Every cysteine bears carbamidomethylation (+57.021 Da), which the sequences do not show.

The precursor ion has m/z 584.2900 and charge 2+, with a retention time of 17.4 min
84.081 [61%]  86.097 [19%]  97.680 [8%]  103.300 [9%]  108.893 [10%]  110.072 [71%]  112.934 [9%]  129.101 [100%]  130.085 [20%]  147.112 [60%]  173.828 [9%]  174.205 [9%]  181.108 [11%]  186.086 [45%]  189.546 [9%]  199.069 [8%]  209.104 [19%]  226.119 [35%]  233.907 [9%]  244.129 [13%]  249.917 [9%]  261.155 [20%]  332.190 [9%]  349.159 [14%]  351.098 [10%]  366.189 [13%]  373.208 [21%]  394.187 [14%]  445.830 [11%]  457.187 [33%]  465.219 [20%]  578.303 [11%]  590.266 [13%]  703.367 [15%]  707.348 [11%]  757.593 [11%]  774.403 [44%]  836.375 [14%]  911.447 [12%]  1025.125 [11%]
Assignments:
m/z 147.11: y1 +K
m/z 261.16: y2 +N
m/z 332.19: y3 +A
m/z 703.37: y6 +IEE
m/z 774.40: y7 +A
m/z 911.45: y8 +H
m/z 186.09: b2 +AN
m/z 394.19: b4 +AH
m/z 465.22: b5 +A
m/z 578.30: b6 +I
m/z 707.35: b7 +E
m/z 836.38: b8 +E
m/z 129.10: y1-H2O
m/z 130.09: y1-NH3
m/z 244.13: y2-NH3
m/z 366.19: a4
m/z 181.11: int. AH-CO
m/z 209.10: int. AH
m/z 84.08: immonium K-NH3
m/z 86.10: immonium L/I
m/z 110.07: immonium H
Candidates, best first:
1) ANAHAIEEANK (confidence 99%)
Calculated mass: 1166.5680 Da; Mass error: -2.2 ppm; Backbone bonds with an ion: 9 of 10; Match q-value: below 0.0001; Protein: Gamma-glutamyl phosphate reductase (PRO2, P54885); Residues: 39-49; Organism: Saccharomyces cerevisiae; Measured neutral mass: 1166.565 Da; Order taken from the database: A1-N2

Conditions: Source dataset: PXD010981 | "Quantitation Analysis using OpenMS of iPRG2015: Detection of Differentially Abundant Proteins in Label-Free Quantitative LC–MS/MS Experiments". The analysed material came from Saccharomyces cerevisiae. Experimental condition: strain: S288c (ATCC 204508); material: tryptic digest of whole cells with spiked-in protein digests; spike-in mixture: sample 1. Peptides were produced with trypsin as the protease. Tandem mass spectra were obtained on Q Exactive by means of HCD fragmentation.